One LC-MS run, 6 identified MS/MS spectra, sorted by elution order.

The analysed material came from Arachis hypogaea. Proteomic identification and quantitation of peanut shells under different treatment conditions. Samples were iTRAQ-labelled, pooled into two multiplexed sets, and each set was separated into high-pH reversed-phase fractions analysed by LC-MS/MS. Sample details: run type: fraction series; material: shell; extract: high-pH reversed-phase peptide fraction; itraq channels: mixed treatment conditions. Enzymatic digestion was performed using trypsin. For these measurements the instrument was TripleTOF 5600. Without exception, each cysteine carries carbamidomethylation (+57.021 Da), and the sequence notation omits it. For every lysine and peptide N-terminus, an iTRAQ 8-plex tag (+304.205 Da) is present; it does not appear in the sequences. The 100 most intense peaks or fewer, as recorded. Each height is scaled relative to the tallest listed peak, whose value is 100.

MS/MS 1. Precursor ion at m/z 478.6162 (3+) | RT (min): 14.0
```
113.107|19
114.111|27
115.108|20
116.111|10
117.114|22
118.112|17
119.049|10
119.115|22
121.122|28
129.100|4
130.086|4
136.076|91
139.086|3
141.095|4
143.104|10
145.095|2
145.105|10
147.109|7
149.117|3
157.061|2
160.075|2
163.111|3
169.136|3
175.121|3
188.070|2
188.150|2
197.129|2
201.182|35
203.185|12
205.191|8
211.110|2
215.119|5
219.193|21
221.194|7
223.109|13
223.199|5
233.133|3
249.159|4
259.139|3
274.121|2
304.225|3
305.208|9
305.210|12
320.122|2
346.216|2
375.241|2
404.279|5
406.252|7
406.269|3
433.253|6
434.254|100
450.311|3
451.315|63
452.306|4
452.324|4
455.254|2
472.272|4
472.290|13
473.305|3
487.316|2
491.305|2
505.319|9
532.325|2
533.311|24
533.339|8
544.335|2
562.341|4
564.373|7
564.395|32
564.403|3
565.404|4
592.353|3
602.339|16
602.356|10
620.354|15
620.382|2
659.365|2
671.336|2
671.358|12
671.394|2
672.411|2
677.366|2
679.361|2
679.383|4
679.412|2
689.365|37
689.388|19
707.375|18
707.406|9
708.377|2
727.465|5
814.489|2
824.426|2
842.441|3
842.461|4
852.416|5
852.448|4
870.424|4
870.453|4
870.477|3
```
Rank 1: VSAAESIPVTR
Confidence: very likely, 85%
Next best: anything else - long shot, 15%
Calculated mass: 1432.8192 Da | Precursor error: +5.2 ppm | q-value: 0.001 | Residues whose order the peaks leave open: A4-E5, S6-I7, V9-T10
Peaks accounted for:
| m/z | ion |
|---|---|
| 113.107 | reporter ion |
| 114.111 | reporter ion |
| 115.108 | reporter ion |
| 116.111 | reporter ion |
| 117.114 | reporter ion |
| 118.112 | reporter ion |
| 119.115 | reporter ion |
| 121.122 | reporter ion |
| 175.121 | y(1) |
| 259.139 | y(2)-NH3 |
| 305.210 | intact tag |
| 375.241 | y(3) |
| 404.279 | b(1) |
| 455.254 | y(4)-NH3 |
| 472.272 | y(9)++ |
| 472.290 | y(4) |
| 473.305 | b(2)-H2O |
| 491.305 | b(2) |
| 544.335 | b(3)-H2O |
| 562.341 | b(3) |
| 672.411 | y(6) |

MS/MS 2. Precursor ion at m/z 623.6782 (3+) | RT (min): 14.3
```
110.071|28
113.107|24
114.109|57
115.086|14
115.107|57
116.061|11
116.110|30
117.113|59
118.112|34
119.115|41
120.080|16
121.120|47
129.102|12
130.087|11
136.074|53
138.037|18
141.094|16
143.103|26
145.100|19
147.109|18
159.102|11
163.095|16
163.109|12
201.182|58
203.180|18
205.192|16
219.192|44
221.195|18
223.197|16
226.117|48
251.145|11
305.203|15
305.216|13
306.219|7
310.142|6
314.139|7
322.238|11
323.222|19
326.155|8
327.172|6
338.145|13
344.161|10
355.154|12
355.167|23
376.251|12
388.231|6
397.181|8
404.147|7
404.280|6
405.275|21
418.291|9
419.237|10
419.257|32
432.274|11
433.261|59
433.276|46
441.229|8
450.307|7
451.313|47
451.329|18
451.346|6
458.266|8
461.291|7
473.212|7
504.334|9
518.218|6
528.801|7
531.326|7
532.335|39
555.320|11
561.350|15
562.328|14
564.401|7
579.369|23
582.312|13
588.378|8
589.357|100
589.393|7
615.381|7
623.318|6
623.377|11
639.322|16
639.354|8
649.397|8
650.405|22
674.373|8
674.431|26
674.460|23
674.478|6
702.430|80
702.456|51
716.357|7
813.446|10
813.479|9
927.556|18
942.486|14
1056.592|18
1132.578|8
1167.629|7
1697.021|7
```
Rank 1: QVGLPQEYAQK
Confidence: near certain, 99%
Calculated mass: 1868.0617 Da | Precursor error: -26.2 ppm | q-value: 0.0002 | Residues whose order the peaks leave open: P5-Q6
Peaks accounted for:
| m/z | ion |
|---|---|
| 113.107 | reporter ion |
| 114.109 | reporter ion |
| 115.107 | reporter ion |
| 116.110 | reporter ion |
| 117.113 | reporter ion |
| 118.112 | reporter ion |
| 119.115 | reporter ion |
| 121.120 | reporter ion |
| 136.074 | imm(Y) |
| 355.154 | PQE internal |
| 405.275 | a(1) |
| 433.276 | b(1) |
| 451.313 | y(1) |
| 504.334 | a(2) |
| 518.218 | PQEY internal |
| 532.335 | b(2) |
| 561.350 | a(3) |
| 562.328 | y(2)-NH3 |
| 579.369 | y(2) |
| 589.357 | b(3) |
| 650.405 | y(3) |
| 702.456 | b(4) |
| 813.479 | y(4) |
| 927.556 | b(6) |
| 942.486 | y(5) |
| 1056.592 | b(7) |
| 1167.629 | y(7) |

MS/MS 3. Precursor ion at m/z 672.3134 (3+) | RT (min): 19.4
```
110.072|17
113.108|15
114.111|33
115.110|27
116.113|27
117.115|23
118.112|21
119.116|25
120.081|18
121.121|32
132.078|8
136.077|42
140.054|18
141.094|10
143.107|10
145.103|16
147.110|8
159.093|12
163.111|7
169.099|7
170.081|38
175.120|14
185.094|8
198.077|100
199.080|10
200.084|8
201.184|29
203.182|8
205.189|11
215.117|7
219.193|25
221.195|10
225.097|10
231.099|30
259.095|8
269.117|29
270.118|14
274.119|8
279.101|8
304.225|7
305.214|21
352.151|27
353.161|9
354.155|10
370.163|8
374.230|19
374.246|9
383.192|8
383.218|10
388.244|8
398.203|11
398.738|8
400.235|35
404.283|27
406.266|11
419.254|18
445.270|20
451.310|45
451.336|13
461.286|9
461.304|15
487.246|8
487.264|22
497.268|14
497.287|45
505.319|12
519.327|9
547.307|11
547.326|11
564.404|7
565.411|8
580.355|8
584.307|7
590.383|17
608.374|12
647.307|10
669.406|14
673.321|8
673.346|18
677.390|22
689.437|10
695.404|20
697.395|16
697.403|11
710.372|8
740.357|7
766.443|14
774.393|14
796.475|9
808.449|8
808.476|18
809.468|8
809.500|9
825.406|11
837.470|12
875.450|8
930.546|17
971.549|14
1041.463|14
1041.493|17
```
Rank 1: NQYDTDVTTWSPAGR
Confidence: near certain, 99%
Calculated mass: 2013.9699 Da | Precursor error: -25.5 ppm | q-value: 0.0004 | Residues whose order the peaks leave open: T5-D6, T9-W10, P12-G14
Peaks accounted for:
| m/z | ion |
|---|---|
| 113.108 | reporter ion |
| 114.111 | reporter ion |
| 115.110 | reporter ion |
| 116.113 | reporter ion |
| 117.115 | reporter ion |
| 118.112 | reporter ion |
| 119.116 | reporter ion |
| 121.121 | reporter ion |
| 136.077 | imm(Y) |
| 159.093 | imm(W) |
| 175.120 | y(1) |
| 215.117 | y(2)-NH3 |
| 305.214 | intact tag |
| 383.192 | y(4)-NH3 |
| 400.235 | y(4) |
| 419.254 | b(1) |
| 487.264 | y(5) |
| 519.327 | a(2) |
| 547.307 | b(2) |
| 710.372 | b(3) |
| 774.393 | y(7) |
| 825.406 | b(4) |
| 875.450 | y(8) |
| 1041.493 | b(6) |

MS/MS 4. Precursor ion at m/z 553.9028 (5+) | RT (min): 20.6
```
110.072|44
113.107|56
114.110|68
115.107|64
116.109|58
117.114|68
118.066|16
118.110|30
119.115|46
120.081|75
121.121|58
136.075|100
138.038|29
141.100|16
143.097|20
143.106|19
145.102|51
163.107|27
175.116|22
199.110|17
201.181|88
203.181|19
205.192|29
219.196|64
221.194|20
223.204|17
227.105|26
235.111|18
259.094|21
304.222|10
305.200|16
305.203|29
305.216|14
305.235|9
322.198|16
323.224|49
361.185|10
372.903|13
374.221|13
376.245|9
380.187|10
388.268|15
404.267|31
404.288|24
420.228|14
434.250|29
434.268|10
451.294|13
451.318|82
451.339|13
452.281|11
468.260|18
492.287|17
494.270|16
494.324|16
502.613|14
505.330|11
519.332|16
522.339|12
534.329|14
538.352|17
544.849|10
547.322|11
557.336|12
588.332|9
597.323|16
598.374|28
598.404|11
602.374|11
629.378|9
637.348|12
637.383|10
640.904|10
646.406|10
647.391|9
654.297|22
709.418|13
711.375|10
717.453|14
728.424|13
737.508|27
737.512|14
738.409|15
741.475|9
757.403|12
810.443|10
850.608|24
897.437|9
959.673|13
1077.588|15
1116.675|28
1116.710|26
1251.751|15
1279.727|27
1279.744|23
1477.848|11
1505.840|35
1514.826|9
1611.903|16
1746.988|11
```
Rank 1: KIHEYPELQYEEFK
Confidence: near certain, 99%
Calculated mass: 2764.5204 Da | Precursor error: -15.4 ppm | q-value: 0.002 | Residues whose order the peaks leave open: P6-E7, L8-Q9
Peaks accounted for:
| m/z | ion |
|---|---|
| 110.072 | imm(H) |
| 113.107 | reporter ion |
| 114.110 | reporter ion |
| 115.107 | reporter ion |
| 116.109 | reporter ion |
| 117.114 | reporter ion |
| 118.110 | reporter ion |
| 119.115 | reporter ion |
| 121.121 | reporter ion |
| 136.075 | imm(Y) |
| 372.903 | b(4)+++ |
| 380.187 | IHE internal |
| 420.228 | y(4)-NH3++ |
| 451.318 | y(1) |
| 494.324 | b(3)++ |
| 502.613 | b(7)+++ |
| 598.374 | y(2) |
| 637.348 | b(10)+++ |
| 709.418 | y(3)-H2O |
| 737.512 | b(1) |
| 850.608 | b(2) |
| 959.673 | a(3) |
| 1116.710 | b(4) |
| 1251.751 | a(5) |
| 1279.744 | b(5) |
| 1477.848 | a(7) |
| 1505.840 | b(7) |
| 1746.988 | b(9) |

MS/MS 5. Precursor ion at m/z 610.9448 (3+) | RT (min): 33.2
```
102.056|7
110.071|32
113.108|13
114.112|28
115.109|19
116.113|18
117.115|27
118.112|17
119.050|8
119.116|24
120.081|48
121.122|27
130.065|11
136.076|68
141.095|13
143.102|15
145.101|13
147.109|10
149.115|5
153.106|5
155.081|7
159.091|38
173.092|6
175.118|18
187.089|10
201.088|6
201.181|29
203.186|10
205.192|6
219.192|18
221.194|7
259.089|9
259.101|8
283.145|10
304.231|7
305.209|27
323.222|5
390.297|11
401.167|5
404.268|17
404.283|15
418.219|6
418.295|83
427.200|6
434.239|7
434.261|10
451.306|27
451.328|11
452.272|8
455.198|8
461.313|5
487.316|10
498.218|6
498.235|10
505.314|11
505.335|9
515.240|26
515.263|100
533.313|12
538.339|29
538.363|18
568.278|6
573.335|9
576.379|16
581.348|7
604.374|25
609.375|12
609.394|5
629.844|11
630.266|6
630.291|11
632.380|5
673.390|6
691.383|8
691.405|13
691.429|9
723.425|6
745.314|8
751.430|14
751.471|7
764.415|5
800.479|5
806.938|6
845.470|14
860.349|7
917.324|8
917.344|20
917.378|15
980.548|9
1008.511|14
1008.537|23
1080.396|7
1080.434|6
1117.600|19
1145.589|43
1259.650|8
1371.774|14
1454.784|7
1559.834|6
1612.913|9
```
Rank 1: IWFYGDDDPNER
Confidence: near certain, 99%
Calculated mass: 1829.8527 Da | Precursor error: -21.9 ppm | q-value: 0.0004 | Residues whose order the peaks leave open: N10-E11
Peaks accounted for:
| m/z | ion |
|---|---|
| 102.056 | imm(E) |
| 113.108 | reporter ion |
| 114.112 | reporter ion |
| 115.109 | reporter ion |
| 116.113 | reporter ion |
| 117.115 | reporter ion |
| 118.112 | reporter ion |
| 119.116 | reporter ion |
| 121.122 | reporter ion |
| 136.076 | imm(Y) |
| 159.091 | imm(W) |
| 175.118 | y(1) |
| 201.088 | y(3)-NH3++ |
| 305.209 | intact tag |
| 390.297 | a(1) |
| 401.167 | y(3)-NH3 |
| 418.219 | y(3) |
| 418.295 | b(1) |
| 498.235 | y(4)-NH3 |
| 515.263 | y(4) |
| 576.379 | a(2) |
| 604.374 | b(2) |
| 630.291 | y(5) |
| 723.425 | a(3) |
| 745.314 | y(6) |
| 751.430 | b(3) |
| 860.349 | y(7) |
| 917.344 | y(8) |
| 1080.434 | y(9) |
Probable co-eluting peptide: VTWPGYHIITSAAEASK, 4+, precursor 610.58. Ions: b(2) 505.335, y(3) 609.394, b(3) 691.405, b(6) 1008.537, b(9) 1371.774

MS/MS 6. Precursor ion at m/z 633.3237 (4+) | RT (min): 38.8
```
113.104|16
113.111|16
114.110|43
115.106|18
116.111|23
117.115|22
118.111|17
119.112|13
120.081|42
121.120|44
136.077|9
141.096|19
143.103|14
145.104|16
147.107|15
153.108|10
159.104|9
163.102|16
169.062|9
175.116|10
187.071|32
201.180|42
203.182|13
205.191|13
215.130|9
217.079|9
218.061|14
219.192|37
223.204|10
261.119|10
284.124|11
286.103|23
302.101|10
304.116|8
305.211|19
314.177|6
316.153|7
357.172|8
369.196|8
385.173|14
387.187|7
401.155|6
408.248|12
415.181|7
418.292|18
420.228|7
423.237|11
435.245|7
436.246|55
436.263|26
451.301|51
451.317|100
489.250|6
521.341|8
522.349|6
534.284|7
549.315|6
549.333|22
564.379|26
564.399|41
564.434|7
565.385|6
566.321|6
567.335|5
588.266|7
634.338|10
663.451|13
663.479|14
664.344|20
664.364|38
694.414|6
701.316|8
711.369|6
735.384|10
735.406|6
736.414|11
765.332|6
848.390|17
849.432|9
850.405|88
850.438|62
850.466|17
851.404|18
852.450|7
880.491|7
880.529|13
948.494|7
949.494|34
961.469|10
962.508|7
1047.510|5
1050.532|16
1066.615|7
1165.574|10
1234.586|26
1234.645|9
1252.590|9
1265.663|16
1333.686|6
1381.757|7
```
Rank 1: MLDADVTDSVIGEGCVIK
Confidence: near certain, 99%
Calculated mass: 2529.3280 Da | Precursor error: -24.6 ppm | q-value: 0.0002 | Residues whose order the peaks leave open: V10-I11, G12-E13, G14-C15
Peaks accounted for:
| m/z | ion |
|---|---|
| 113.104 | reporter ion |
| 113.111 | reporter ion |
| 114.110 | reporter ion |
| 115.106 | reporter ion |
| 116.111 | reporter ion |
| 117.115 | reporter ion |
| 118.111 | reporter ion |
| 119.112 | reporter ion |
| 121.120 | reporter ion |
| 286.103 | TDS-H2O internal |
| 302.101 | DAD internal |
| 304.116 | TDS internal |
| 305.211 | intact tag |
| 316.153 | DVT internal |
| 357.172 | IGEG internal |
| 387.187 | ADVT internal |
| 408.248 | a(1) |
| 415.181 | LDAD internal |
| 436.246 | b(1) |
| 451.317 | y(1) |
| 521.341 | a(2) |
| 549.333 | b(2) |
| 564.399 | y(2) |
| 663.479 | y(3) |
| 664.364 | b(3) |
| 735.406 | b(4) |
| 850.438 | b(5) |
| 880.529 | y(5) |
| 949.494 | b(6) |
| 1050.532 | b(7) |
| 1066.615 | y(7) |
| 1165.574 | b(8) |
| 1234.586 | b(9)-H2O |
| 1252.590 | b(9) |
| 1265.663 | precursor++ |
| 1333.686 | b(10)-H2O |